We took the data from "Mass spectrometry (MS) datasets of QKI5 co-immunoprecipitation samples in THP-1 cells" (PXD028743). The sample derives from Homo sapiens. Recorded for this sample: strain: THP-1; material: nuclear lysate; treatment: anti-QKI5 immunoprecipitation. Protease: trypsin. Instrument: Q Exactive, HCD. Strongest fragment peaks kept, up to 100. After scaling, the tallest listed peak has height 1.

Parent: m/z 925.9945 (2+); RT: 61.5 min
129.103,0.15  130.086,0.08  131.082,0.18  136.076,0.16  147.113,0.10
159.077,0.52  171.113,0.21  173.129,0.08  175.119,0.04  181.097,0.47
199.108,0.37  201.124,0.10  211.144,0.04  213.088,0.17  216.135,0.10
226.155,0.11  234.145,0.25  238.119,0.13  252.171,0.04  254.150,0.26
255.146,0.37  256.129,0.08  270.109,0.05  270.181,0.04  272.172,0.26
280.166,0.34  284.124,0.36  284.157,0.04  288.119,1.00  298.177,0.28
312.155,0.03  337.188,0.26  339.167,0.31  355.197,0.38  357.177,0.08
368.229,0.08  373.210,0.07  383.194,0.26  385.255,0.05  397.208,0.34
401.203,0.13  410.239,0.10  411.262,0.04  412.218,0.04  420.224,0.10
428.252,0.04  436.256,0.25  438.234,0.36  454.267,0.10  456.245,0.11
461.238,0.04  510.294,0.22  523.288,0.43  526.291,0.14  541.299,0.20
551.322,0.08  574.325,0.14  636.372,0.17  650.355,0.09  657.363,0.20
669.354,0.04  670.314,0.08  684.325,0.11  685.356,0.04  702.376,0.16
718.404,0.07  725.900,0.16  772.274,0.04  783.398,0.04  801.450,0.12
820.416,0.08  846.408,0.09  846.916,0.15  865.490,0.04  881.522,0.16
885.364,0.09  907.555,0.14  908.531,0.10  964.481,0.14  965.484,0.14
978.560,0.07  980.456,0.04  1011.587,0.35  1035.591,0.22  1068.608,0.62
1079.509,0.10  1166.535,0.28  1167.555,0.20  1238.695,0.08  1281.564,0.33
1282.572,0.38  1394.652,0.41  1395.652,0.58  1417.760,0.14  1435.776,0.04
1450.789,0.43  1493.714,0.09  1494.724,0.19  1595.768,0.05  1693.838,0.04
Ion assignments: 147.11 [y1]; 461.24 [y3]; 574.33 [y4]; 702.38 [y5]; 801.45 [y6]; 1011.59 [y8]; 1068.61 [y9]; 1238.70 [y11]; 1450.79 [y13]; 725.90 [y13 2+]; 159.08 [b2]; 288.12 [b3]; 401.20 [b4]; 684.33 [b7]; 783.40 [b8]; 129.10 [y1-H2O]; 130.09 [y1-NH3]; 685.36 [y5-NH3]; 526.29 [y9-NH3 2+]; 270.11 [b3-H2O]; 383.19 [b4-H2O]; 131.08 [a2]; 373.21 [a4]; 254.15 [VGP internal]; 284.12 [PDA internal]; 397.21 [LPDA internal]
Potential peptides:
- SAELPDAVGPIVQLQE(+57.02)K 75%